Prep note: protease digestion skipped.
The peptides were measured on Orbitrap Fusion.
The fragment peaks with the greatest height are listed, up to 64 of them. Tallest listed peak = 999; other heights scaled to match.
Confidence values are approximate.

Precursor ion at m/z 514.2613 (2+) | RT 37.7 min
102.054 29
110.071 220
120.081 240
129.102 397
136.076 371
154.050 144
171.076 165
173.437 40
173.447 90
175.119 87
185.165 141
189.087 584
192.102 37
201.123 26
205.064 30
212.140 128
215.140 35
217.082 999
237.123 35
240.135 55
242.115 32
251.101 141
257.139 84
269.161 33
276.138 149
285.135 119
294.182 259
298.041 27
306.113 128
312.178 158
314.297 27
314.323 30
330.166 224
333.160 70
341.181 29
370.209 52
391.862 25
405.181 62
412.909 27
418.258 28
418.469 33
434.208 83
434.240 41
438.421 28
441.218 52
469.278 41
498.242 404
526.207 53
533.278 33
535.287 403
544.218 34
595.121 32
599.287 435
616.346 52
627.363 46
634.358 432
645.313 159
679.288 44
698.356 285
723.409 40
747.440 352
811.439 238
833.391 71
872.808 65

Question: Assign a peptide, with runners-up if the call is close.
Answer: SEIVTGM(+15.99)KF
Confidence: very high

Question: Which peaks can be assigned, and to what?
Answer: 102.054 imm(E); 120.081 imm(F); 189.087 a2; 201.123 internal-VT; 205.064 internal-GM(+15.99); 217.082 b2; 276.138 internal-M(+15.99)K; 294.182 y2; 306.113 internal-TGM(+15.99); 330.166 b3; 333.160 internal-GM(+15.99)K; 405.181 internal-VTGM(+15.99); 434.208 internal-TGM(+15.99)K; 434.240 y4-CH4SO; 441.218 y3; 498.242 y4; 535.287 y5-CH4SO; 599.287 y5; 634.358 y6-CH4SO; 698.356 y6; 747.440 y7-CH4SO; 811.439 y7

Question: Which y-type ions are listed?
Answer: y2, y3, y4, y5, y6 and y7.

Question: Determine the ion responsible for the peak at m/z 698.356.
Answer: Identity of m/z 698.356: y6 - the last 6 residues (VTGMKF), charge 1+.

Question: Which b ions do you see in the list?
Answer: b2 and b3.